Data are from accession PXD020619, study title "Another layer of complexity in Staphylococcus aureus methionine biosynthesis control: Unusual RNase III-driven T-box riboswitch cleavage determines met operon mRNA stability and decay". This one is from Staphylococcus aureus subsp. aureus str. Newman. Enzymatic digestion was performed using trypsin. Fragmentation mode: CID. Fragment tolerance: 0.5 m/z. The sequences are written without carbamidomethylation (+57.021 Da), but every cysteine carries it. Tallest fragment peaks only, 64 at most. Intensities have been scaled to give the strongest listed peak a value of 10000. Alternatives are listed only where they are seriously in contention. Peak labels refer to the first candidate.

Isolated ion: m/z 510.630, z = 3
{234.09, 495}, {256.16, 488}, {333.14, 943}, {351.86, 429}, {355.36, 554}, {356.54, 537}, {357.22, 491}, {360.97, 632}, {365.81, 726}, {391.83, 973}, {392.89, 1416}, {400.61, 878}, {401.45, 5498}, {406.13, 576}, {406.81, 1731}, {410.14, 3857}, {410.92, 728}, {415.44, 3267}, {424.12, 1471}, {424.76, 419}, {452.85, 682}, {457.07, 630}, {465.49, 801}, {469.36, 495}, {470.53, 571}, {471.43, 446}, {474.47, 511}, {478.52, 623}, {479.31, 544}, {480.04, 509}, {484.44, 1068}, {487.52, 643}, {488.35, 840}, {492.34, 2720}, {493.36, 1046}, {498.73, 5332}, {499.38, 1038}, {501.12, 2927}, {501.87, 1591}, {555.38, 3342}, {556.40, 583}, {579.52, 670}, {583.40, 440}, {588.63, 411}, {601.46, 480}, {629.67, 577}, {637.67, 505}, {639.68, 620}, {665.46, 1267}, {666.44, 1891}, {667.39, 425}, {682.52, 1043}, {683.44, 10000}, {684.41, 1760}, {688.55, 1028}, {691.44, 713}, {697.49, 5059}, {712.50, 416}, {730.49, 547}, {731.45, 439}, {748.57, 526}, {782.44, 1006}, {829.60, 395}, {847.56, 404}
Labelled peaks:
256.16 y2 +TK[+8.0142]
355.36 y3 +V
484.44 y4 +E
555.38 y5 +A
683.44 y6 +Q
782.44 y7 +V
391.83 y7²⁺
697.49 y12²⁺
601.46 b5
748.57 b6 +F
847.56 b7 +V
424.12 b7²⁺
488.35 b8²⁺ +Q
392.89 b10³⁺ +AE
665.46 y6-H2O
666.44 y6-NH3
469.36 b4-H2O
583.40 b5-H2O
415.44 b7-H2O²⁺
465.49 y8²⁺ or y12³⁺
688.55 b12²⁺ or y12-H2O²⁺
556.40 y5 13C
667.39 y6-NH3 13C
684.41 y6 13C
Candidates, best first:
#1 K[+8.0142]DK[+8.0142]VNFVQAEVTK[+8.0142] - 99%
Molecular formula: C49[13C]18H112N12[15N]6O21
Cleavages seen: 8 of 12
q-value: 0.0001
Stretches of unproven order: D2-N5, T12-K13